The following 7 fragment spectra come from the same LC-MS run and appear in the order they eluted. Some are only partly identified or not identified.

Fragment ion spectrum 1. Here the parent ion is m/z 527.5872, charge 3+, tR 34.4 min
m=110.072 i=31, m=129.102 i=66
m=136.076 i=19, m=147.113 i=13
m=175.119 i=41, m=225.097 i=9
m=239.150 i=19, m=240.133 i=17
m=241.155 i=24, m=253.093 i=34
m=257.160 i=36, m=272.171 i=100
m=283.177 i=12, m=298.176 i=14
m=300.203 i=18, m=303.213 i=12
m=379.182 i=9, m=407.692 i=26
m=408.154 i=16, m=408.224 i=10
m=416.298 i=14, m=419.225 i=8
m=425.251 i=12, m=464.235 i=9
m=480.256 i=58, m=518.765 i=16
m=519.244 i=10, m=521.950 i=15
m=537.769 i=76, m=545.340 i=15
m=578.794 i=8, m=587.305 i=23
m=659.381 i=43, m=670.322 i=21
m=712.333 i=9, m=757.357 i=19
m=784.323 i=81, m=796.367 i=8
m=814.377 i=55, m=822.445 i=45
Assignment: KQC(triox)VDHYNEIKR, 0.90
Chemical formula: C65H105N21O23S; Organism: Mus musculus
Assigned peaks: y8++ = 537.769, y7++ = 480.256, y6 = 822.445, y5 = 659.381, y1 = 175.119, b2 = 257.160, internal DH = 253.093, immonium H = 110.072, y9++ = 587.305, b2-H2O = 239.150, immonium Y = 136.076, b2-NH3 = 240.133, b3 = 408.154, y4 = 545.340, y3 = 416.298, y2 = 303.213, internal DH-CO = 225.097, y9-NH3++ = 578.794

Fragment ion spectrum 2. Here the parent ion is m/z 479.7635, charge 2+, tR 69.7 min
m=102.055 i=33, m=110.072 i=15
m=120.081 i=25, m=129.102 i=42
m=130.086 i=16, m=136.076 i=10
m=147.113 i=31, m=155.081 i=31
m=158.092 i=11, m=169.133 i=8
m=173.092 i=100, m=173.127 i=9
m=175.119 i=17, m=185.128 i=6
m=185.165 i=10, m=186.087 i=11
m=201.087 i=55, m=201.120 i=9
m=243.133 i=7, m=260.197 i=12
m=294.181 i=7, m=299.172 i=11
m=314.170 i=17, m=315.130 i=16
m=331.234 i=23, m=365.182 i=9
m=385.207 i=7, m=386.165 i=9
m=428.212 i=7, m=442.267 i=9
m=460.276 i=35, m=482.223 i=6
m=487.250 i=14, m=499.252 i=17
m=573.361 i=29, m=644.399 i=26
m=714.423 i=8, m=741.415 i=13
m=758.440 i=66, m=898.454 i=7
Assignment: AENAIEALK, 0.99
Chemical formula: C41H71N11O15; Specificity: one end was not made by the enzyme
Assigned peaks: a2 = 173.092, y7 = 758.440, b2 = 201.087, y1-H2O = 129.102, y4 = 460.276, immonium E = 102.055, y1 = 147.113, y5 = 573.361, y6 = 644.399, y3 = 331.234, internal AIE = 314.170, b5 = 499.252, b3 = 315.130, y1-NH3 = 130.086, y7-NH3 = 741.415, y2 = 260.197, internal NA-CO = 158.092, internal NA = 186.087, internal NAI = 299.172, y4-H2O = 442.267, b4 = 386.165, internal ENAI = 428.212, internal AIEA = 385.207, internal IE = 243.133, internal AI = 185.128, b5-NH3 = 482.223

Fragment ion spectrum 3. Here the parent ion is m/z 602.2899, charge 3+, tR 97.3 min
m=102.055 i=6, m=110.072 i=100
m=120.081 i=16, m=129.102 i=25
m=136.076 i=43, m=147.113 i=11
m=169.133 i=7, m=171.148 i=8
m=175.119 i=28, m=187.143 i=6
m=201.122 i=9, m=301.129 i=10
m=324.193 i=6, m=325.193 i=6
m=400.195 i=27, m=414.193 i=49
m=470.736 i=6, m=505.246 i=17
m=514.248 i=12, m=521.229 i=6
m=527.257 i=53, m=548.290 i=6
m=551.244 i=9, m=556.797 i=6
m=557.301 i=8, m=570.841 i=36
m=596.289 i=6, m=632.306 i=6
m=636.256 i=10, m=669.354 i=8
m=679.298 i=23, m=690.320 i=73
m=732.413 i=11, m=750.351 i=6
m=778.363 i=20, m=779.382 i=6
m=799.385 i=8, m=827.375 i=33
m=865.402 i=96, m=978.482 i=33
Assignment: (fo)-NRLDYHISVQNMMR, 0.80 / none of these, 0.20
Assigned peaks: immonium H = 110.072, y7 = 865.402, b5 = 690.320, b4 = 527.257, b6++ = 414.193, immonium Y = 136.076, b6 = 827.375, y8 = 978.482, y1 = 175.119, y5 = 679.298, y6 = 778.363, b8-H2O++ = 505.246, b8++ = 514.248, internal YH = 301.129, internal IS = 201.122, y4 = 551.244, a6 = 799.385, b12++ = 750.351, precursor-H2O+++ = 596.289, b7++ = 470.736

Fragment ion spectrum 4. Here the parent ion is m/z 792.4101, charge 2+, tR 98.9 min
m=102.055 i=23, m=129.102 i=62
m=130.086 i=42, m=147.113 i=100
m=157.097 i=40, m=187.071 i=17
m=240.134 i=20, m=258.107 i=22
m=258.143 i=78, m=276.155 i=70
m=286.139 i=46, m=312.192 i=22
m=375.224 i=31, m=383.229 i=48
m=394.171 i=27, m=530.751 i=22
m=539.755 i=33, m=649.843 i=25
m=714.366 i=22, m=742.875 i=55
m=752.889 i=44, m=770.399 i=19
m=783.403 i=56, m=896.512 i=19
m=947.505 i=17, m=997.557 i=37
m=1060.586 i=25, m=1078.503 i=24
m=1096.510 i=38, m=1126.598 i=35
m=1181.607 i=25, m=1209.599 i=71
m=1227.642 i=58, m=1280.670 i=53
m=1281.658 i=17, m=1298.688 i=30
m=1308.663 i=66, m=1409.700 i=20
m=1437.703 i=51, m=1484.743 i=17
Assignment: unidentified

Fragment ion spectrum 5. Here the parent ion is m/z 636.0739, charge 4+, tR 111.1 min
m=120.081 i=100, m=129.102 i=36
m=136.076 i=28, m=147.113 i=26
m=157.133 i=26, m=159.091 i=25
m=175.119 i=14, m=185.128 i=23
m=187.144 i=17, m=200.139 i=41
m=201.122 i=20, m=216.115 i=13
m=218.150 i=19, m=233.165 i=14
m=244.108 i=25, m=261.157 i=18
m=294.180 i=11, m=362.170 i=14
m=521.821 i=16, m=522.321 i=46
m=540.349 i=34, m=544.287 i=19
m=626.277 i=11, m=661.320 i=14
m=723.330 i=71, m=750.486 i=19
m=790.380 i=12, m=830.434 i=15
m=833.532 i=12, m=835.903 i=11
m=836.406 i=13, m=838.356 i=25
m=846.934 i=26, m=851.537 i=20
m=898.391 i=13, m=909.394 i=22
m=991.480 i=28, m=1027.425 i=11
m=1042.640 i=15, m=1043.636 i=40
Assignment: LALFNPDVSWDRKNNPEPWNK as its M+1 isotope, 0.90
Chemical formula: C116H170N32O33; Organism: Mus musculus
Assigned peaks: immonium F = 120.081, y1-H2O = 129.102, y16++ = 991.480, a2 = 157.133, y1 = 147.113, immonium W = 159.091, b2 = 185.128, y4 = 544.287, y2 = 261.157, y16+++ = 661.320, y13++ iso1 = 836.406, y13++ = 835.903

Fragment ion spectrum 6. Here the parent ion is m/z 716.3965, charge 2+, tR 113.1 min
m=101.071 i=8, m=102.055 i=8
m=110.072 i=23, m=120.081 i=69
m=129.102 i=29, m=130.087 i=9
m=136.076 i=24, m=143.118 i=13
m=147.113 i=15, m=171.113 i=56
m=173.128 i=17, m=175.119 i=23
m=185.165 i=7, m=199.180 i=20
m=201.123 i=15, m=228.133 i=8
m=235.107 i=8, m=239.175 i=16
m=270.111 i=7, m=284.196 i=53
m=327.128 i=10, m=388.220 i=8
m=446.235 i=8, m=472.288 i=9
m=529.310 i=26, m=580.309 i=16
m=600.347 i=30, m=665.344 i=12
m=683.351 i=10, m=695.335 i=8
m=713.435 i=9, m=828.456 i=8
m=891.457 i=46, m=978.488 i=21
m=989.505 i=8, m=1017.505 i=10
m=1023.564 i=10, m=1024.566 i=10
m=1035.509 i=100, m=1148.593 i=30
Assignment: VALIGSPVDLT(fo)YR, 0.85 / none of these, 0.15
Chemical formula: C65H106N16O20; Organism: Mus musculus
Assigned peaks: y9 = 1035.509, b2 = 171.113, b3 = 284.196, y7 = 891.457, y10 = 1148.593, immonium Y = 136.076, y1 = 175.119, y8 = 978.488, y4 = 580.309, a2 = 143.118, y9-H2O = 1017.505, y5 = 695.335, y7++ = 446.235

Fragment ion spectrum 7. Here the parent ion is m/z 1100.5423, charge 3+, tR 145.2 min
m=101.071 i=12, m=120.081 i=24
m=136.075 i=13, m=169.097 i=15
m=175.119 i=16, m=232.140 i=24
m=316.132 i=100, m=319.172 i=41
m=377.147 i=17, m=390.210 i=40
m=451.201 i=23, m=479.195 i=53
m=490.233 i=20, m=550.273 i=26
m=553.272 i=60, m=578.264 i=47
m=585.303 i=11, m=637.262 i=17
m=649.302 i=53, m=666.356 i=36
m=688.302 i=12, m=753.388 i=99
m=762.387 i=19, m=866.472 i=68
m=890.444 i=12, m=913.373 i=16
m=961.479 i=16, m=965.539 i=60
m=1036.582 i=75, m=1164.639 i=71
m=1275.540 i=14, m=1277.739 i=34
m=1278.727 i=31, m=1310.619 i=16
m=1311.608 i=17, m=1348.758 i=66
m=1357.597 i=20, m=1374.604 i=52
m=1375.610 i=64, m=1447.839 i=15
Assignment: MTQIM(diox)FETFNVPAM(ox)YVAIQAVLSLYASGR, 0.50 / M(diox)TQIMFETFNVPAM(ox)YVAIQAVLSLYASGR, 0.35 / M(diox)TQIMFETFNVP(ox)AMYVAIQAVLSLYASGR, 0.05
Assigned peaks, assuming the first: internal PAM(ox) = 316.132, y7 = 753.388, y10 = 1036.582, y11 = 1164.639, y8 = 866.472, y13 = 1348.758, b11 iso1 = 1375.610, y9 = 965.539, y5 = 553.272, internal PAM(ox)Y = 479.195, internal PAM(ox)YVA = 649.302, b11 = 1374.604, internal PAM(ox)YV = 578.264, y3 = 319.172, y4 = 390.210, y6 = 666.356, immonium F = 120.081, y2 = 232.140, b5 = 637.262, b7 = 913.373, y1 = 175.119, internal PA = 169.097, b10 = 1275.540, immonium Y = 136.075, immonium Q = 101.071

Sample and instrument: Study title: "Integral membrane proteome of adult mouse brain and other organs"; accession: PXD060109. The sample under study is from Mus musculus. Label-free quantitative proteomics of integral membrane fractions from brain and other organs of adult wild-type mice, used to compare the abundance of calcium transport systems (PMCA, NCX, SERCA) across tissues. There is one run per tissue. Protein digestion was performed with trypsin.